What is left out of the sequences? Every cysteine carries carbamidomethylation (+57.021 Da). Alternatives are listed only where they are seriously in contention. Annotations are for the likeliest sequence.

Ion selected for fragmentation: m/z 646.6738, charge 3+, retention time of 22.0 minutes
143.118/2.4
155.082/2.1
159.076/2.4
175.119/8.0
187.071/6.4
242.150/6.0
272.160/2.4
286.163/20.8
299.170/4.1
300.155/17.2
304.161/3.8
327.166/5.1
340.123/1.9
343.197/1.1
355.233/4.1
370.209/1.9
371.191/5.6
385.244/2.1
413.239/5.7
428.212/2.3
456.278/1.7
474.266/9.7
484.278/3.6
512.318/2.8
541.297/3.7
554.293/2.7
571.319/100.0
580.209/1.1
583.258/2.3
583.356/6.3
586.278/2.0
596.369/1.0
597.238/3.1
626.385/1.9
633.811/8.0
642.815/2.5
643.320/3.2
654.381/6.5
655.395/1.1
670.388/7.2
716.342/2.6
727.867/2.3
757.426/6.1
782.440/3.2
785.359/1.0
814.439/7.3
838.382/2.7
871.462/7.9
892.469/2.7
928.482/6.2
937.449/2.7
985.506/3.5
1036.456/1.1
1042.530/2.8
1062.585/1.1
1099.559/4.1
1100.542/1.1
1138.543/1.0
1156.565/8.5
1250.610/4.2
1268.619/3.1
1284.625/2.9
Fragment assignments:
* 175.12 = y1 +R
* 304.16 = y2 +E
* 474.27 = y4 +GI
* 571.32 = y5 +P
* 286.16 = y5++
* 670.39 = y6 +V
* 757.43 = y7 +S
* 814.44 = y8 +G
* 871.46 = y9 +G
* 928.48 = y10 +G
* 985.51 = y11 +G
* 1042.53 = y12 +G
* 1156.57 = y14 +GG
* 1284.63 = y15 +Q
* 642.82 = y15++
* 727.87 = y16++ +K[Acetyl]
* 187.07 = b2 +GE
* 300.16 = b3 +I
* 413.24 = b4 +I
* 484.28 = b5 +A
* 654.38 = b6 +K[Acetyl]
* 782.44 = b7 +Q
* 1268.62 = b15
* 554.29 = y5-NH3
* 370.21 = y7-H2O++
* 633.81 = y15-H2O++
* 1250.61 = b15-H2O
* 159.08 = a2
* 272.16 = a3
* 385.24 = a4
* 456.28 = a5
* 626.39 = a6
* 155.08 = internal PG
* 242.15 = internal AK[Acetyl]
* 299.17 = internal K[Acetyl]Q
* 355.23 = internal IAK[Acetyl]
* 143.12 = imm K(ac)
* 643.32 = y15++ 13C
Candidate: GEIIAK[Acetyl]QGGGGGGGSVPGIER 0.99
PTMs: acetylation on K6
Theoretical neutral mass: 1936.9967 Da
Bonds covered: 17 of 20
Protein: Heterogeneous nuclear ribonucleoprotein M (HNRNPM, P52272)
Neutral mass: 1937.000 Da
Order not shown by the fragments: G1-E2, G18-I19

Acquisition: The biological material was derived from Homo sapiens. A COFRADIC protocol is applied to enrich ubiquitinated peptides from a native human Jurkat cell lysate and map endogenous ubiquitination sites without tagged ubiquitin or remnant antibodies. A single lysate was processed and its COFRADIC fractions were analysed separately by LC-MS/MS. Sample conditions: run type: fraction series; strain: Jurkat; material: cell lysate; extract: ubiquitinated peptides (COFRADIC enrichment); method: Q Exactive. Enzymatic digestion was performed using trypsin. Fragmentation was done with HCD.